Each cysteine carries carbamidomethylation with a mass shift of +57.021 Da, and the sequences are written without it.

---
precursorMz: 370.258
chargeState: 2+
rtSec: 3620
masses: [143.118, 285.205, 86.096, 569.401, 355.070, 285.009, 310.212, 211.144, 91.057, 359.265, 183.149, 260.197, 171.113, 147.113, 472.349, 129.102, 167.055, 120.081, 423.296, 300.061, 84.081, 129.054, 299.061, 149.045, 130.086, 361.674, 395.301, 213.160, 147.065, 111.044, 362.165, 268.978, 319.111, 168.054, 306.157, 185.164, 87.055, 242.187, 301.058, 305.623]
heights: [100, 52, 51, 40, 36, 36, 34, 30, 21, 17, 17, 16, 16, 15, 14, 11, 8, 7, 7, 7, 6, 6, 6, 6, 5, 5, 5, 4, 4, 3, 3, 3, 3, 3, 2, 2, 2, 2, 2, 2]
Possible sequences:
- GLPLVLK	toss-up
- GLPIVIK	toss-up
Mass alone cannot separate the I and L versions.
What each peak is (first sequence): 84.081 imm(K-NH3), 86.096 imm(L/I), 129.102 y1-H2O, 130.086 y1-NH3, 143.118 a2, 147.113 y1, 171.113 b2, 183.149 int(LP-CO), 185.164 int(LV-CO), 211.144 int(LP), 213.160 int(LV), 242.187 y2-H2O, 260.197 y2, 285.205 y5^2, 310.212 int(PLV), 359.265 y3, 423.296 int(LPLV), 472.349 y4, 569.401 y5

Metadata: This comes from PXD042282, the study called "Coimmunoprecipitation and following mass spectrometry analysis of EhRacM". Sample species: Entamoeba histolytica HM-1:IMSS. Recorded for this sample: strain: HM-1:IMSS; material: trophozoites; genotype: empty vector (pEhEx-HA mock); treatment: DSP crosslinking; medium: BIS medium; extract: anti-HA co-immunoprecipitation eluate. Enzymatic digestion was performed using trypsin. Mass spectrometer: Orbitrap Fusion Lumos.